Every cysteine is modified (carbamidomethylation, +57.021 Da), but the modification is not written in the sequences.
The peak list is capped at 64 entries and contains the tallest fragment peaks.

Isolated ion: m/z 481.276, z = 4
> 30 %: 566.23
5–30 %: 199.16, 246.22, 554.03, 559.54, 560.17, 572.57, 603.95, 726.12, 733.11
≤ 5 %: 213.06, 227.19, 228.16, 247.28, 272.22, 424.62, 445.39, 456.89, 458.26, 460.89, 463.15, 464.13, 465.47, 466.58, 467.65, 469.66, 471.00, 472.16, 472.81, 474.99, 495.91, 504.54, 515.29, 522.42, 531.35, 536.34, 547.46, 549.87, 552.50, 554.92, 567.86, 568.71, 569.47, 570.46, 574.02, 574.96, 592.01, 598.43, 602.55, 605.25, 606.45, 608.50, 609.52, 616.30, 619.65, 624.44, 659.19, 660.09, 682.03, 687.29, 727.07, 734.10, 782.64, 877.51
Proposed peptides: {"LINQHLSALAQKFPDVK": "almost certain"}
Formula: C88H144N24O24
Monoisotopic mass: 1921.0785 Da
Bond coverage: 8 of 16
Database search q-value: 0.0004
Measured neutral mass: 1921.075 Da
Residues the ladder does not order: N3-L6, S7-L9, Q11-K12, P14-D15, V16-K17
Assignments: {"199.16": "a2", "227.19": "b2", "246.22": "y2", "495.91": "b9++", "531.35": "b10++", "566.23": "y15+++", "602.55": "y11++", "603.95": "y16+++", "605.25": "y5", "733.11": "b13++"}

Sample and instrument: Biological source: Magallana gigas. Sample details: material: gill mitochondria; extract: phosphoprotein-enriched mitochondrial proteins. Proteins were cut into peptides with trypsin. Expect fragment mass errors of up to 0.5 m/z.